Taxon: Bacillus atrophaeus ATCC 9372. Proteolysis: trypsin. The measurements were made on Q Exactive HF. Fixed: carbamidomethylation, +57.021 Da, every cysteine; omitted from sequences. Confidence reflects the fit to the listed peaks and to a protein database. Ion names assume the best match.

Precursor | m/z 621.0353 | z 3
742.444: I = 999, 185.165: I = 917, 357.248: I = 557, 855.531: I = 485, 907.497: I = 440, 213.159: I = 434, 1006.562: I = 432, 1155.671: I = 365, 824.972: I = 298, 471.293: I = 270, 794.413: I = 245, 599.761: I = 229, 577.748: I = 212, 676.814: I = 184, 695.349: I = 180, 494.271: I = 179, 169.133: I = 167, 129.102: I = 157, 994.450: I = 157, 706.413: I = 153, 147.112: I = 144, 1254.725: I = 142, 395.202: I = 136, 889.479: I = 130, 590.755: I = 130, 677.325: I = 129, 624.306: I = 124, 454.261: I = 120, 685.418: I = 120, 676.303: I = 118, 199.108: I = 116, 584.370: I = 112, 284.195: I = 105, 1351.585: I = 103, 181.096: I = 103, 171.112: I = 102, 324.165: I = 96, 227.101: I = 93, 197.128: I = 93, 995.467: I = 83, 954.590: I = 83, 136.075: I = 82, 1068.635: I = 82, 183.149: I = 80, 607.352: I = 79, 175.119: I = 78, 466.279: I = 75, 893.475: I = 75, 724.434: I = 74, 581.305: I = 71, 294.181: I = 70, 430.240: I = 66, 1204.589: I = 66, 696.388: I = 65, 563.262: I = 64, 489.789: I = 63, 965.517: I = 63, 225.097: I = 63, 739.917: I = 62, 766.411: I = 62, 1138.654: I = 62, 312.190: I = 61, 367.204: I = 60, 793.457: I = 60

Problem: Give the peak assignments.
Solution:
129.10	y1-H2O
147.11	y1
171.11	internal-VA
185.17	a2
213.16	b2
225.10	internal-SH
284.20	b3
324.17	internal-VSH
357.25	y3
395.20	internal-AVSH
471.29	y4
584.37	y5
607.35	b6
685.42	y6
706.41	b7
724.43	y7-H2O
739.92	y14^2
742.44	y7
793.46	b8
824.97	y16^2
855.53	y8
889.48	b9-H2O
907.50	b9
954.59	y9
1006.56	b10
1068.64	y10
1138.65	y11-NH3
1155.67	y11
1254.73	y12

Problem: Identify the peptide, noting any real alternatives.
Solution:
1. IVAVSHVSNVLGTINPIK [very strong, 99%]

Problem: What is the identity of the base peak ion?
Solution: That's y7 at m/z 742.444, in other words the last 7 residues (GTINPIK), charge 1+.

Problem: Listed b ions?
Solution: b2, b3, b6, b7, b8, b9 and b10.

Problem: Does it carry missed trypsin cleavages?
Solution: None.

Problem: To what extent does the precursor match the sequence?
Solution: That is an error of +0.4 ppm, since the calculated m/z is 621.0350.